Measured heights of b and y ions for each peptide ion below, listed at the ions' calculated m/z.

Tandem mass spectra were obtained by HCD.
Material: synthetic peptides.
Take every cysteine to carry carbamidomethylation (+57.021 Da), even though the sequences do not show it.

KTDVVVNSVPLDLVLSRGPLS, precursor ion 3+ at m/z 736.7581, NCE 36
106.050 11 y1
219.134 10 y2
316.187 3 y3
321.695 2 b6++
345.177 5 b3
373.208 9 y4
378.716 3 b7++
422.232 10 b8++
444.245 11 b4
520.293 3 b10++
529.309 24 y5
543.314 25 b5
616.341 58 y6
633.874 14 y12++
642.382 24 b6
690.890 4 b13++
729.425 100 y7
756.425 10 b7
828.494 42 y8
843.457 27 b8
918.533 6 b17++
941.578 17 y9
942.525 57 b9
947.044 4 b18++
1056.605 25 y10
1169.689 5 y11
1266.742 31 y12
1380.773 3 b13

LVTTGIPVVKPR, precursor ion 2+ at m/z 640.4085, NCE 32
175.119 8 y1
213.160 16 b2
272.172 6 y2
314.207 4 b3
348.232 14 y6++
400.267 5 y3
472.277 7 b5
483.808 2 y9++
499.335 4 y4
534.332 8 y10++
583.866 2 y11++
585.361 2 b6
598.404 2 y5
695.456 100 y6
808.540 5 y7
865.562 15 y8
966.609 12 y9
1067.657 27 y10

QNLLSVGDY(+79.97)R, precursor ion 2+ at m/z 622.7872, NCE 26
175.119 3 y1
243.109 23 b2
356.193 29 b3
418.149 25 y2
445.194 3 y7++
469.277 8 b4
501.736 2 y8++
533.176 4 y3
556.309 2 b5
590.197 65 y4
689.265 31 y5
776.297 100 y6
889.382 43 y7
1002.466 19 y8
1116.509 3 y9

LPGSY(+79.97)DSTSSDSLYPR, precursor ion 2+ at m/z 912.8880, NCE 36
175.119 20 y1
211.144 16 b2
268.166 9 b3
272.172 74 y2
355.198 3 b4
435.235 35 y3
548.319 12 y4
635.351 100 y5
713.254 6 b6
750.378 13 y6
837.410 40 y7
856.346 85 y15++
924.442 61 y8
1025.490 42 y9
1112.522 77 y10
1227.549 46 y11
1470.578 7 y12
1557.610 12 y13
1614.632 20 y14

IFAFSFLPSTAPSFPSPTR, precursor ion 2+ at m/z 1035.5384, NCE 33
261.160 14 b2
332.197 13 b3
373.219 2 y3
479.265 3 b4
557.304 9 y5
566.297 10 b5
622.817 2 y12++
704.373 2 y6
713.366 7 b6
826.450 1 b7
888.457 17 y8
959.495 6 y9
1060.542 3 y10
1147.574 4 y11
1244.627 100 y12
1357.711 12 y13
1504.779 4 y14
1591.812 4 y15

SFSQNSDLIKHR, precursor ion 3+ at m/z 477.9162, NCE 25
175.119 2 y1
235.108 14 b2
312.178 3 y2
322.140 1 b3
333.724 1 y5++
434.754 2 y7++
440.273 3 y3
491.775 10 y8++
553.357 1 y4
555.804 7 y9++
599.320 100 y10++
666.441 1 y5
672.855 2 y11++
982.543 2 y8

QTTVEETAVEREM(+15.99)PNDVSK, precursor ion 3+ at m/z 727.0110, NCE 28
147.113 6 y1
230.114 16 b2
234.145 12 y2
331.161 2 b3
333.213 10 y3
546.261 2 y9++
610.782 6 y10++
659.336 6 y6
660.317 14 y11++
695.835 18 y12++
746.359 37 y13++
810.880 51 y14++
866.396 14 b15++
875.402 100 y15++
924.936 22 y16++
935.414 2 y8
975.460 47 y17++
1025.984 10 y18++

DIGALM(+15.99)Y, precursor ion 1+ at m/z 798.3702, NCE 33
182.081 6 y1
229.118 20 b2
286.140 68 b3
329.117 100 y2
357.177 96 b4
442.201 29 y3
470.261 24 b5
570.259 7 y5
617.296 9 b6

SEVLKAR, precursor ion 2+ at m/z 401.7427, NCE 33
175.119 100 y1
217.082 77 b2
244.171 4 y4++
246.156 15 y2
293.705 12 y5++
316.150 11 b3
358.227 4 y6++
374.251 47 y3
487.335 84 y4
586.404 65 y5
628.366 9 b6
715.446 5 y6